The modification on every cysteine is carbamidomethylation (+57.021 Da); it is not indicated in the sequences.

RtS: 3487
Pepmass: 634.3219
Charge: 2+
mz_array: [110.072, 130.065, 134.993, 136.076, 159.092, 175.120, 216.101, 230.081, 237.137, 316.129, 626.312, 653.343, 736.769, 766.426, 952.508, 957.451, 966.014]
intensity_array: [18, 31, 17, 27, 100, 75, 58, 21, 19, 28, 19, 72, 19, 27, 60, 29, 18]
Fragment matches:
110.072 imm. H
159.092 imm. W
175.120 y1+
316.129 b2+
653.343 y5+
766.426 y6+
952.508 y7+
Possible sequences:
#1 WEWLVNQHR (very strong, 99%)
Modified residues: none | Theoretical neutral mass: 1266.6258 Da | Precursor error: +2.7 ppm | Explained intensity: 60% | Organism: Homo sapiens | Residues whose order the peaks leave open: W1-E2, V5-H8

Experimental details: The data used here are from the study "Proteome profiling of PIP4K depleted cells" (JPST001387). The sample material stems from Homo sapiens. Conditions of this sample: strain: U2OS; material: cells. The enzyme used for digestion was trypsin. Instrument: Q Exactive.